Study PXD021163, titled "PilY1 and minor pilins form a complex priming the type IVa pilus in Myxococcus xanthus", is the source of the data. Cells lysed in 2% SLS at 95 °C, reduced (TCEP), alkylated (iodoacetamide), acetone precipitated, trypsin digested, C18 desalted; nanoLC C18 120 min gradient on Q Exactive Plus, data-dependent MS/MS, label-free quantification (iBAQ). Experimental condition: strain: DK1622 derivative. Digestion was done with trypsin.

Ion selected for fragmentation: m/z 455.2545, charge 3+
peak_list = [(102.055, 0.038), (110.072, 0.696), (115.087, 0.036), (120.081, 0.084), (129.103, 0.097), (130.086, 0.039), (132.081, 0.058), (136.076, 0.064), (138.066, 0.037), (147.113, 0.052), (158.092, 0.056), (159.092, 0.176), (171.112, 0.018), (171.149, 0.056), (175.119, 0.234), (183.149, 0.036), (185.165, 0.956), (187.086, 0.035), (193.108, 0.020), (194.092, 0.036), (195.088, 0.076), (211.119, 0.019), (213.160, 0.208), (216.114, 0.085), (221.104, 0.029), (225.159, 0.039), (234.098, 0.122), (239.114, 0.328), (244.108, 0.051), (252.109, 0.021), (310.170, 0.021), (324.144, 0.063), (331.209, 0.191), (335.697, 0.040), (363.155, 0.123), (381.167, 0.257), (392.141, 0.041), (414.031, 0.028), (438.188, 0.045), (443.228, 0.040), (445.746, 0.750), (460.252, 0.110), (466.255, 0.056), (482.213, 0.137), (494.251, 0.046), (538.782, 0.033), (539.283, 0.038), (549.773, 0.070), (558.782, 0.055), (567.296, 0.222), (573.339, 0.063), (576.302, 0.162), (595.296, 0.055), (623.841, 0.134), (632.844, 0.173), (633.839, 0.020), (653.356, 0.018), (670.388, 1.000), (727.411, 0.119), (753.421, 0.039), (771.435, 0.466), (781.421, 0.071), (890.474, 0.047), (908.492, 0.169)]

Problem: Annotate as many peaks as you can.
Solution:
* 670.388 = y6
* 185.165 = a2
* 445.746 = y8-H2O++
* 110.072 = imm. H
* 771.435 = y7
* 239.114 = internal-HT
* 381.167 = internal-GWH
* 175.119 = y1
* 567.296 = y10-H2O++
* 213.160 = b2
* 331.209 = y3
* 159.092 = imm. W
* 632.844 = y11++
* 908.492 = y8
* 576.302 = y10++
* 482.213 = internal-GWHT
* 623.841 = y11-H2O++
* 460.252 = y4
* 216.114 = internal-GW-CO
* 324.144 = internal-WH
* 573.339 = y5
* 158.092 = y1-NH3
* 244.108 = internal-GW
* 494.251 = internal-LGWH
* 443.228 = y4-NH3
* 335.697 = y6++
* 753.421 = y7-H2O
* 539.283 = y9-NH3++
* 102.055 = imm. E
* 538.782 = y9-H2O++
* 221.104 = internal-HT-H2O
* 211.119 = internal-HT-CO
* 171.112 = internal-LG
* 653.356 = y6-NH3

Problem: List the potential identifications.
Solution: VLGWHTPLEGVR 99%

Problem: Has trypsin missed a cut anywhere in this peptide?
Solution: None were missed.

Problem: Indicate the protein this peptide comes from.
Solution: Extracellular protease domain protein (MXAN_6539, Q1CY62), residues 78 to 89.

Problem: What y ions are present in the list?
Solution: y1, y3, y4, y5, y6, y7, y8, y10 and y11.